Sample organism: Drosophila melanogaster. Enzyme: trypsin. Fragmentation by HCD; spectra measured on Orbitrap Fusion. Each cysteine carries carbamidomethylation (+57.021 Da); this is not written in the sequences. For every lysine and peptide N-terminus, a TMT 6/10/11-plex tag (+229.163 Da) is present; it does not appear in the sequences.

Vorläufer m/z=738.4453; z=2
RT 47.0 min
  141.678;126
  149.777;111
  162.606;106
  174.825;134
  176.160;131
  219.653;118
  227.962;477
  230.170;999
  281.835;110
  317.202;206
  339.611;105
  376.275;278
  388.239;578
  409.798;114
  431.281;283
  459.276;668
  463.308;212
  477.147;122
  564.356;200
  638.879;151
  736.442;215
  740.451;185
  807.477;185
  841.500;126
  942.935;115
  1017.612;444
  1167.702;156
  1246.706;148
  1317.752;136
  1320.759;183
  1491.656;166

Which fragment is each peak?
376.275 [y1 +K]; 463.308 [y2 +S]; 564.356 [y3 +T]; 736.442 [y5 +TA]; 807.477 [y6 +A]; 1017.612 [y8 +PL]; 317.202 [b1 +S]; 388.239 [b2 +A]; 459.276 [b3 +A]; 740.451 [b6 +PLA]; 841.500 [b7 +T]; 431.281 [a3]; 230.170 [intact tag]

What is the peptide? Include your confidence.
  SAAPLATATSK: very high